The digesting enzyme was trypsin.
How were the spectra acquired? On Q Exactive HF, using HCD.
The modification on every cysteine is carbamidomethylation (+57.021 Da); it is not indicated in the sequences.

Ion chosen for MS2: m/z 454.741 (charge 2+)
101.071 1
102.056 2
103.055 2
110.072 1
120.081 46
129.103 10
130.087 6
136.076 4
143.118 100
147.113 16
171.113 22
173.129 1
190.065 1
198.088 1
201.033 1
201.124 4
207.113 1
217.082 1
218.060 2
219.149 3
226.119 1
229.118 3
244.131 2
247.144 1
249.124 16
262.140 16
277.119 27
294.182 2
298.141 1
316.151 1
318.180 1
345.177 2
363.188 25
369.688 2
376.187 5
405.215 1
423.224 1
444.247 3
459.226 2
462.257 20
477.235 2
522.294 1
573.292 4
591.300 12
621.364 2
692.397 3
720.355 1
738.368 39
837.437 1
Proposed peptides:
1) AVFEVTDK, probability 99%
Molecular formula: C41H65N9O14 | Calculated mass: 907.4651 Da | Explained intensity: 93% | Backbone bonds with an ion: 7 of 7 | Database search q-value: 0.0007 | Neutral mass: 907.467 Da | Stretches of unproven order: none
Fragment matches: {"imm. E": 102.056, "imm. F": 120.081, "y(1)-H2O": 129.103, "y(1)-NH3": 130.087, "a(2)": 143.118, "y(1)": 147.113, "b(2)": 171.113, "int VT-CO": 173.129, "int VT": 201.124, "int TD": 217.082, "int VF-CO": 219.149, "int EV": 229.118, "y(2)-H2O": 244.131, "int VF": 247.144, "int FE-CO": 249.124, "y(2)": 262.140, "int FE": 277.119, "int VTD-H2O": 298.141, "int VTD": 316.151, "b(3)": 318.180, "y(3)-H2O": 345.177, "y(3)": 363.188, "y(6) 2+": 369.688, "int VFE": 376.187, "y(4)-H2O": 444.247, "y(4)": 462.257, "int FEVT": 477.235, "y(5)-H2O": 573.292, "y(5)": 591.300, "y(6)-H2O": 720.355, "y(6)": 738.368, "y(7)": 837.437}